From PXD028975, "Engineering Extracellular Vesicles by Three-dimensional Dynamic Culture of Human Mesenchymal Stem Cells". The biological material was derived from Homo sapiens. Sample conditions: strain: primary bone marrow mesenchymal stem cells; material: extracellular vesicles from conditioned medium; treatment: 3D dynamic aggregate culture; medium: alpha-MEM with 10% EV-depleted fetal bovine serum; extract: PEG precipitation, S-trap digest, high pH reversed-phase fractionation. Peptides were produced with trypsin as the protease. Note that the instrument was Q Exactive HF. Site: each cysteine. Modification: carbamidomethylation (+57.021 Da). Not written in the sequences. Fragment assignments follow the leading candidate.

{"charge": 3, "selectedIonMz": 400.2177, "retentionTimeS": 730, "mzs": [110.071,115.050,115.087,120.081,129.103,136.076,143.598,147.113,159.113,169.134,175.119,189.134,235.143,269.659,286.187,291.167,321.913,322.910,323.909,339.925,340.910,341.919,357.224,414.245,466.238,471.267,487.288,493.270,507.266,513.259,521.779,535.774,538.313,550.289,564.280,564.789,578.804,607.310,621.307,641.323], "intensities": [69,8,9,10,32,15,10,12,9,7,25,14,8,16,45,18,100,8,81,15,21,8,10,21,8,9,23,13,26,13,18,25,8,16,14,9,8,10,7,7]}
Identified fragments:
| m/z | ion |
|---|---|
| 147.113 | y1 +K |
| 291.167 | y3 +SG |
| 487.288 | y5 +PV |
| 513.259 | b4 |
| 641.323 | b5 +Q |
| 129.103 | y1-H2O |
| 235.143 | y5-H2O^2 |
Proposed peptides: {"MRPQQAPVSGK": "probable"}
Species: Homo sapiens
Residues the ladder does not order: M1-Q4, P7-V8, S9-G10